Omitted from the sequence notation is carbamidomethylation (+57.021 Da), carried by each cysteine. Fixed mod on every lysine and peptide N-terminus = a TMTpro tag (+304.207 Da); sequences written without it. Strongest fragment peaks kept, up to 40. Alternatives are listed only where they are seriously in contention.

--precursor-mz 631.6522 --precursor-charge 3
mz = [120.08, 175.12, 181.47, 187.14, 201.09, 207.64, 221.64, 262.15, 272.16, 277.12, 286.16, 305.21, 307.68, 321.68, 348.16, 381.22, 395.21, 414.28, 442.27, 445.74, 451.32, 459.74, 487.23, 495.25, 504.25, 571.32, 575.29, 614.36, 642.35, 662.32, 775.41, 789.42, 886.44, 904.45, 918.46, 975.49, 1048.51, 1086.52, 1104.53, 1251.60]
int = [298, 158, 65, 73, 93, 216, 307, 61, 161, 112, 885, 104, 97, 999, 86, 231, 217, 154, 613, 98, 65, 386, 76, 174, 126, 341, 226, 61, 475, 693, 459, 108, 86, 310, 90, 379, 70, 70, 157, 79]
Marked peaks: {"175.12": "y(1)+", "262.15": "y(2)+", "504.25": "y(4)+", "575.29": "y(5)+", "662.32": "y(6)+", "775.41": "y(7)+", "904.45": "y(8)+", "975.49": "y(9)+", "1104.53": "y(10)+", "1251.60": "y(11)+", "442.27": "b(1)+", "221.64": "b(1)++", "571.32": "b(2)+", "286.16": "b(2)++", "642.35": "b(3)+", "321.68": "b(3)++", "789.42": "b(4)+", "395.21": "b(4)++", "918.46": "b(5)+", "459.74": "b(5)++", "495.25": "b(6)++", "487.23": "y(4)-NH3+", "886.44": "y(8)-H2O+", "1086.52": "y(10)-H2O+", "414.28": "a(1)+", "614.36": "a(3)+", "201.09": "internal Q(+0.98)A", "277.12": "internal FE", "348.16": "internal Q(+0.98)AF", "120.08": "imm F", "305.21": "whole tag"}
What it could be:
* HQ(+0.98)AFEAELSANQSR (confident, 99%)
Calculated monoisotopic mass: 1891.9349 Da
Precursor mass error: -0.1 ppm
Neutral mass: 1891.935 Da
Residues whose order the peaks leave open: N11-Q12

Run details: Species listed for the study: Homo sapiens and Mus musculus. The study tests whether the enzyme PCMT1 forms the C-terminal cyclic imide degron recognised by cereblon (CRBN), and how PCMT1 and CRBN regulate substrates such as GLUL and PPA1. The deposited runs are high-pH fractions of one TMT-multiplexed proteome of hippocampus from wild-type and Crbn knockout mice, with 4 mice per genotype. The sample: run type: fraction series; material: hippocampus; tmt channels: wild type and Crbn knockout mice (4 each); fraction: 14. Cleavage enzyme: trypsin. MS2 spectra: HCD, acquired on Orbitrap Eclipse.